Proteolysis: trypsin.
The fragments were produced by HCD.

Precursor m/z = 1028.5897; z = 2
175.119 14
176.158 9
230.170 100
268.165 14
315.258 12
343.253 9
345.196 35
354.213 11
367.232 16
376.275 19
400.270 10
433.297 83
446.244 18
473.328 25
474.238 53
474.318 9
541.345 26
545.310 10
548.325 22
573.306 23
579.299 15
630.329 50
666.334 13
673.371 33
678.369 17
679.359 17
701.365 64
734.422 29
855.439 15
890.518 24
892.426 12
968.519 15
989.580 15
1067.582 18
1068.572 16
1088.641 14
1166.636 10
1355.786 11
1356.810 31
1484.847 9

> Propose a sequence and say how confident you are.
[TMT6plex]-DEVGAPGIVVGVSVDGK[TMT6plex]
Assignment confidence: 0.99

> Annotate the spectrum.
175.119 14 ?
176.158 9 ?
230.170 100 intact tag
268.165 14 int PGI
315.258 12 ?
343.253 9 ?
345.196 35 b1
354.213 11 ?
367.232 16 int PGIV
376.275 19 y1
400.270 10 ?
433.297 83 y2
446.244 18 a2
473.328 25 ?
474.238 53 b2
474.318 9 ?
541.345 26 ?
545.310 10 a3
548.325 22 y3
573.306 23 b3
579.299 15 ?
630.329 50 b4
666.334 13 ?
673.371 33 a5
678.369 17 ?
679.359 17 ?
701.365 64 b5
734.422 29 y5
855.439 15 b7
890.518 24 y7
892.426 12 ?
968.519 15 b8
989.580 15 y8
1067.582 18 b9
1068.572 16 ?
1088.641 14 y9
1166.636 10 ?
1355.786 11 ?
1356.810 31 ?
1484.847 9 ?

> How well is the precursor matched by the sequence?
The computed m/z is 1028.5882; the error is therefore +1.5 ppm.

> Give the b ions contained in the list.
b1, b2, b3, b4, b5, b7, b8 and b9.

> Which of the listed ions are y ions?
y1, y2, y3, y5, y7, y8 and y9.